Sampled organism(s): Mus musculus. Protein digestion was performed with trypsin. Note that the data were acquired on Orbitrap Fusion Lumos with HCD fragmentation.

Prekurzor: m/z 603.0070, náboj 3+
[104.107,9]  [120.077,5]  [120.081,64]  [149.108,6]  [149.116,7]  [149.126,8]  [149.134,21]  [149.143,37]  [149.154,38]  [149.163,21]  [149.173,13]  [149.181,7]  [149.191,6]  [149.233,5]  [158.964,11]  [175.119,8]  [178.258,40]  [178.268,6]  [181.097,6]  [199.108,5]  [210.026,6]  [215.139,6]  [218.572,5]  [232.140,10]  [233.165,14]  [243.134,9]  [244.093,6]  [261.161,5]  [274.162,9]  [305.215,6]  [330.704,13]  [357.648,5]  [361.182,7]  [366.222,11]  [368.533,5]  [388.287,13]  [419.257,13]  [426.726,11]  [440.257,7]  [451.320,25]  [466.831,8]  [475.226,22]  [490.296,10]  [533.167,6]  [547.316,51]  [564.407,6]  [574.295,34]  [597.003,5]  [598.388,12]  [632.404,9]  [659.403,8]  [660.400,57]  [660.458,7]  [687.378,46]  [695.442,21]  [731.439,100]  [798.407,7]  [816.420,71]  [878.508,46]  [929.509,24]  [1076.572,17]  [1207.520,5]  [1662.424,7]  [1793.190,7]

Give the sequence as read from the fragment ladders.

Precursor m/z = 603.0070, charge = 3+, neutral mass = 1805.999 Da.

Beginning at water plus a proton (19.018), read the y ions from the C-terminus:
y1 175.119: +156.101 = R
y2 232.140: +57.021 = G
y3 361.182: +129.042 = E
y4 475.226: +114.044 = N
y5 574.295: +99.069 = V
y6 687.378: +113.083 = L/I
y7 816.420: +129.042 = E
y8 929.509: +113.089 = L/I
y9 1076.572: +147.063 = F
The gap from the last y ion to the whole peptide (MH+) is 730.43, which corresponds to a stretch that the mass alone does not identify

b series (read from the N-terminus; start 1.007, a proton):
b1 419.257: +418.250 = N with the terminal +304.21
b2 490.296: +71.039 = A
b3 547.316: +57.020 = G
b4 660.400: +113.084 = L/I
b5 731.439: +71.039 = A
b6 878.508: +147.069 = F

(tmtpro)-NAGLAFIELVNEGR, calculated mass 1805.996 Da, is the peptide that was matched. Note that the steps do not separate L from I.

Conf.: near certain
Annotated peaks:
  175.119 y1 +R
  232.140 y2 +G
  361.182 y3 +E
  181.097 y3 2+
  475.226 y4 +N
  574.295 y5 +V
  687.378 y6 +L
  816.420 y7 +E
  929.509 y8 +I
  1076.572 y9 +F
  419.257 b1 +(tmtpro)-N
  490.296 b2 +A
  547.316 b3 +G
  660.400 b4 +L
  731.439 b5 +A
  878.508 b6 +F
  798.407 y7-H2O
  632.404 a4
  597.003 prec-H2O 3+
  215.139 IE-CO internal
  233.165 FI-CO internal
  243.134 IE internal
  244.093 NE internal
  261.161 FI internal
  120.081 Imm-F
  305.215 intact tag